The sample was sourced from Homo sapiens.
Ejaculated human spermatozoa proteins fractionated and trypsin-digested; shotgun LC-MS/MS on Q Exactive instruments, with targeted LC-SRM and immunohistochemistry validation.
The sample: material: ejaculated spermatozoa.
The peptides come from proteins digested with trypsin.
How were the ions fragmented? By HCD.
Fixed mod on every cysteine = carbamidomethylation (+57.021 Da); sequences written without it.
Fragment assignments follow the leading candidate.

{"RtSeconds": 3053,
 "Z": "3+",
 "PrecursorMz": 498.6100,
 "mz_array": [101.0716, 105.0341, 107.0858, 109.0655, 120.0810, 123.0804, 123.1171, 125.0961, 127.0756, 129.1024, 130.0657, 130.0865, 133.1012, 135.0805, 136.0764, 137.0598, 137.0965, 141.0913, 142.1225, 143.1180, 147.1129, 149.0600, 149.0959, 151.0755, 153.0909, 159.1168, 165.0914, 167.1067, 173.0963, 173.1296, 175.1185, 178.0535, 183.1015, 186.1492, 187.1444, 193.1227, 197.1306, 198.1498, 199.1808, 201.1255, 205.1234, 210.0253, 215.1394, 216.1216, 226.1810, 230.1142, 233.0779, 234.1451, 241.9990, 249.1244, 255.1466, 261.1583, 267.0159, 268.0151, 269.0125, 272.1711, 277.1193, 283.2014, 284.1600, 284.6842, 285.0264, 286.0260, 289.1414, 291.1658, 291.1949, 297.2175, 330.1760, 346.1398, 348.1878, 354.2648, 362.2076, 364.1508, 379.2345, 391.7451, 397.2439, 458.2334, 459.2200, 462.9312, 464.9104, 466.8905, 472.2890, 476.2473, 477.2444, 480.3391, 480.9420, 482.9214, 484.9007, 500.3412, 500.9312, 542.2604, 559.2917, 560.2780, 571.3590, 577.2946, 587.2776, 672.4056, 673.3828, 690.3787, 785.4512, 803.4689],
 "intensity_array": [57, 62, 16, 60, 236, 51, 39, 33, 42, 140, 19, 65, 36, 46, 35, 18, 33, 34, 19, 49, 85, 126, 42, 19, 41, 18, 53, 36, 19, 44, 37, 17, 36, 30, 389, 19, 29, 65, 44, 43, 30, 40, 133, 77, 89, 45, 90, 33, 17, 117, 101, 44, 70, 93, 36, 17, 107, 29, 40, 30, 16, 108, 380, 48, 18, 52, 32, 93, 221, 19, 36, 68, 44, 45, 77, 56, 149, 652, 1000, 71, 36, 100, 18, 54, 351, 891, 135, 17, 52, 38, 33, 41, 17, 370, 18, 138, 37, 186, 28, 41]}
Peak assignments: y1 +K 147.11 | y2 +S 234.15 | y3 +G 291.17 | y4 +G 348.19 | y5 +Q 476.25 | y6 +T 577.29 | y7 +L 690.38 | y8 +L 803.47 | b2 +TL 215.14 | b3 +F 362.21 | y1-H2O 129.10 | y1-NH3 130.09 | y4-H2O 330.18 | y5-H2O 458.23 | y5-NH3 459.22 | y5-NH3++ 230.11 | y8-H2O 785.45 | b2-H2O 197.13 | b5-H2O 560.28 | a2 187.14 | int(FES-H2O) 346.14 | int(FES) 364.15 | Q immonium 101.07 | F immonium 120.08
Match: TLFESLLLTQGGSK
Estimated confidence: very strong, 99%
Mass error: -3.7 ppm | Protein match: Dynein axonemal heavy chain 12 (DNAH12, Q6ZR08) | Residues: 2792-2805 | Protein's organism: Homo sapiens | Measured neutral mass: 1492.808 Da | Order taken from the database: T1-L2, E4-L6